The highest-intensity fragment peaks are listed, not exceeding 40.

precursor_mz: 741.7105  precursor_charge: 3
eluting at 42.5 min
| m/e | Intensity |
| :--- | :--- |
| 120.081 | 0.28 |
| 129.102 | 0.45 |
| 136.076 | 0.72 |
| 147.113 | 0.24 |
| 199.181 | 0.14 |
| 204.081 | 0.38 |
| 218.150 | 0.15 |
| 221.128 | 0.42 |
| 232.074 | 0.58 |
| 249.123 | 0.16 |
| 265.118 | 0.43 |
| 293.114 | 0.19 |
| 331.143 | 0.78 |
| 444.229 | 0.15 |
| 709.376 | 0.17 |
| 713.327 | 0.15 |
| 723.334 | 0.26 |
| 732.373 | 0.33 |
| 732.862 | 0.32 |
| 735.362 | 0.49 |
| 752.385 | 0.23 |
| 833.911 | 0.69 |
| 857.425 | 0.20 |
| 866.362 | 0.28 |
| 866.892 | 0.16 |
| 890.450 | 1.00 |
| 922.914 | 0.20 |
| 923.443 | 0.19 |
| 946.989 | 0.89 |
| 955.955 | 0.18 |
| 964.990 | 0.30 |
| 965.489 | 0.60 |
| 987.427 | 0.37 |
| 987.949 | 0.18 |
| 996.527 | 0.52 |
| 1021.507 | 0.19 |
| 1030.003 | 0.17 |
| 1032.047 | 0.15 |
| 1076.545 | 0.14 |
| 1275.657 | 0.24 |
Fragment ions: y1-H2O at 129.102, imm. Y at 136.076, y1 at 147.113, a2 at 204.081, y2 at 218.150, b2 at 232.074, b3 at 331.143, b4 at 444.229, y13^2+ at 752.385, y14^2+ at 833.911, y15^2+ at 890.450, y16^2+ at 946.989, y17^2+ at 996.527, b18-H2O^2+ at 1030.003, y18^2+ at 1032.047, y9 at 1076.545
Sequence: C[Carbamidomethyl]AVILYDIAQC[Carbamidomethyl]ENKDVIAK - 99%
Chemical formula: C96H159N25O31S2
Theoretical neutral mass: 2222.1075 Da
Precursor error: +1.0 ppm
Matched intensity: 53%
Bonds covered: 9 of 18
Order taken from the database: D7-Q10, C11-I17

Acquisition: Sample details: run type: standard. The method of fragmentation was HCD. These are synthetic peptides, not a digest.